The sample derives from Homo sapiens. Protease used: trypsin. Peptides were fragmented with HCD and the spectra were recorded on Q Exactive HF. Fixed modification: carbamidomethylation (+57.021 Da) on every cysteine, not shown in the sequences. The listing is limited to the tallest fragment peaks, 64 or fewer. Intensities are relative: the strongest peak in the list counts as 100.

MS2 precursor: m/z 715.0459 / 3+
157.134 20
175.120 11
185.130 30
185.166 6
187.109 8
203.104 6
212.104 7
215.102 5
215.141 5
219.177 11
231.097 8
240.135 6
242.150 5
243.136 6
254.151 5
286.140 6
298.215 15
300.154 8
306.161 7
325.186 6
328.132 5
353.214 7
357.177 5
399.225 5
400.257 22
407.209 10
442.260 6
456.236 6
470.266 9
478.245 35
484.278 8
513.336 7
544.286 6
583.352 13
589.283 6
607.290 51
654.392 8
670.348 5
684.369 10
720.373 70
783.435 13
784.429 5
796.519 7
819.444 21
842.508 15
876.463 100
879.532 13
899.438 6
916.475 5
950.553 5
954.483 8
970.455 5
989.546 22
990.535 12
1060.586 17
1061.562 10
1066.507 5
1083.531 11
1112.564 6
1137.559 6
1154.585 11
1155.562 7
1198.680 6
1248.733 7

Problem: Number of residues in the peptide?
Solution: 21 residues in total.

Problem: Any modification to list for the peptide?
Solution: No, there is none to report.

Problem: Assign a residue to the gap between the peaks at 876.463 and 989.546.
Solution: Spacing 113.083 -> leucine or isoleucine (L/I), residue mass 113.084.

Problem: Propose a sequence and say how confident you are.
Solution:
- ALLADVAENGEALGVLEATMR (0.99)

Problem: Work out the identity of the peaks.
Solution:
157.134 → a2
175.120 → y1
185.130 → b2
187.109 → DV-CO internal
215.102 → DV internal
215.141 → LE-CO internal
242.150 → ALG internal
243.136 → LE internal
286.140 → ADV internal
298.215 → b3
306.161 → y2
357.177 → ADVA internal
399.225 → LADV internal
407.209 → y3
478.245 → y4
484.278 → b5
583.352 → b6
589.283 → y5-H2O
607.290 → y5
654.392 → b7
720.373 → y6
783.435 → b8
819.444 → y7
876.463 → y8
954.483 → b10
989.546 → y9
1060.586 → y10
1066.507 → b11-NH3
1083.531 → b11
1137.559 → b12-NH3
1154.585 → b12

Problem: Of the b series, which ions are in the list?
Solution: b2, b3, b5, b6, b7, b8, b10, b11 and b12.

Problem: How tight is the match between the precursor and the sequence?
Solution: The m/z should be 715.0403 in theory, so the error is +7.8 ppm.